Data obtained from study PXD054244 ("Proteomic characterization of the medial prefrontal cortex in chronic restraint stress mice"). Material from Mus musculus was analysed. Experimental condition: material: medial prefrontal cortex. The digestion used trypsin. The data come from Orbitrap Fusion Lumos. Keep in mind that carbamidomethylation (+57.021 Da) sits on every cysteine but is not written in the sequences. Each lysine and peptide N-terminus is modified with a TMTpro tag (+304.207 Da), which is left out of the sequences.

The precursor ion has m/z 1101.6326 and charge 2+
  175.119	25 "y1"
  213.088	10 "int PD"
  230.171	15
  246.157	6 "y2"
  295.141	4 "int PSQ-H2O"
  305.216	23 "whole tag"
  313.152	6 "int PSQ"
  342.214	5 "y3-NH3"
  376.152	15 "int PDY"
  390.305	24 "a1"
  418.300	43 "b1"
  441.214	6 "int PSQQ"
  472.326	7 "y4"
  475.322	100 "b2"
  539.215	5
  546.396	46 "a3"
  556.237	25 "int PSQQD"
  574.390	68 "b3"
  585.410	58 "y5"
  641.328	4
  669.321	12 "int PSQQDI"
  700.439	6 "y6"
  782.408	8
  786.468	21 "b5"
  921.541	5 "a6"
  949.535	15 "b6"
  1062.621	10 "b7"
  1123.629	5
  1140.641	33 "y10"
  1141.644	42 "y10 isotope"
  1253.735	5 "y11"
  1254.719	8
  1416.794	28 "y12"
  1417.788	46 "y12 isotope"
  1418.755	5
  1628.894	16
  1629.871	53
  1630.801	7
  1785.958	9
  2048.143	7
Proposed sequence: LGVPDYIPSQQDILLAR
Certainty: 0.99
Modifications: only the fixed ones; Calculated monoisotopic mass: 2201.2381 Da; Mass error: +5.7 ppm; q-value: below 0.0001; Source protein: Guanine nucleotide-binding protein subunit alpha-13 (Gna13, P27601); Location: 184-200; Protein's organism: Mus musculus